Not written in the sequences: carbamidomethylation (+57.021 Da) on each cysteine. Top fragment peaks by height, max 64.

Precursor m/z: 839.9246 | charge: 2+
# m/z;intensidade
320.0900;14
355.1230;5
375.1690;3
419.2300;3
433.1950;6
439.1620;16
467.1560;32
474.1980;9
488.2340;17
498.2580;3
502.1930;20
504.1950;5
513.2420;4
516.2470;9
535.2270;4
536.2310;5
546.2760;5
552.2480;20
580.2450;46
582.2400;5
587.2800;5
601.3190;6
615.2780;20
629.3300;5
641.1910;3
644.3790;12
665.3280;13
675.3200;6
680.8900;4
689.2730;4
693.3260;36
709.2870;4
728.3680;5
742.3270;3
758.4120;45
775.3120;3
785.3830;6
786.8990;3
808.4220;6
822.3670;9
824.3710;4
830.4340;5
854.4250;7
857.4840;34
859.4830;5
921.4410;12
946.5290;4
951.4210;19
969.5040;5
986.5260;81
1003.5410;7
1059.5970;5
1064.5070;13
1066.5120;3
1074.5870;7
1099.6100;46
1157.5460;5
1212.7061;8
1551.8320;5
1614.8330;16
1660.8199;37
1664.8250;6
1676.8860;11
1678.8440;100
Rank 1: M[+15.9949]GDFLIEVNGQNVVK (99%)
Modifications: oxidation on M1
Chemical formula: C73H119N19O24S
Monoisotopic mass: 1677.8396 Da
Error: -3.0 ppm
Matched intensity: 63%
From protein: SH3 and multiple ankyrin repeat domains protein 1 (Shank1, D3YZU1)
Residues: 718-732
Order not fixed by the main ion series: M1-D3, G10-K15
Ions assigned:
644.3790,y6
758.4120,y7
857.4840,y8
986.5260,y9
1099.6100,y10
1212.7061,y11
320.0900,b3
467.1560,b4
580.2450,b5
693.3260,b6
822.3670,b7
921.4410,b8
969.5040,y9-NH3
516.2470,b5-CH4SO
629.3300,b6-CH4SO
675.3200,b6-H2O
439.1620,a4
552.2480,a5
665.3280,a6
1678.8440,precursor

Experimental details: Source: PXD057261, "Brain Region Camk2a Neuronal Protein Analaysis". Biological source: Mus musculus. Sample conditions: extract: BONCAT-labelled protein enrichment (DBCO beads). The proteins underwent trypsin digestion. Instrument: timsTOF Pro.